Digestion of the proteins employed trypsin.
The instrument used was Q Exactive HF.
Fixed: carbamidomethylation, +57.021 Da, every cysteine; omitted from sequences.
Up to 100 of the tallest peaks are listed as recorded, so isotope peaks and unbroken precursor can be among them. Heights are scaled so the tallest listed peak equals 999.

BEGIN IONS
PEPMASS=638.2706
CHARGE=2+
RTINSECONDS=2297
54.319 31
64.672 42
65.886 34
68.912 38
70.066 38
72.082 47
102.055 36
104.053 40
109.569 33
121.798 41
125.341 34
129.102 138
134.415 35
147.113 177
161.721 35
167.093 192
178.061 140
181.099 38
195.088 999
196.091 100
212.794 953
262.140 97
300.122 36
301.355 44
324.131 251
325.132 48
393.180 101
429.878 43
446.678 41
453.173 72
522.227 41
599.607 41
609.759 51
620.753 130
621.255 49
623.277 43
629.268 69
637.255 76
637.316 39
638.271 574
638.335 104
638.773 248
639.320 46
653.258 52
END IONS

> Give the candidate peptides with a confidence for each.
GHEEGLMEMDK
Estimated confidence: confident

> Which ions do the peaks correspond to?
102.06 = imm(E), 104.05 = imm(M), 129.10 = y(1)-H2O, 147.11 = y(1), 167.09 = a(2), 195.09 = b(2), 196.09 = b(2) isotope, 262.14 = y(2), 324.13 = b(3), 325.13 = b(3) isotope, 393.18 = y(3), 453.17 = b(4), 522.23 = y(4), 609.76 = y(10)++, 623.28 = b(6), 629.27 = precursor-H2O++, 638.27 = precursor++, 638.77 = precursor++ isotope, 653.26 = y(5)

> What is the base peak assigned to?
That's b(2) at m/z 195.088, in other words the first 2 residues (GH), charge 1+.

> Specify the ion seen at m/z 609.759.
The ion at m/z 609.759 is y(10)++, corresponding to the last 10 residues (HEEGLMEMDK), charge 2+.

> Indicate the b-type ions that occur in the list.
b2, b3, b4 and b6.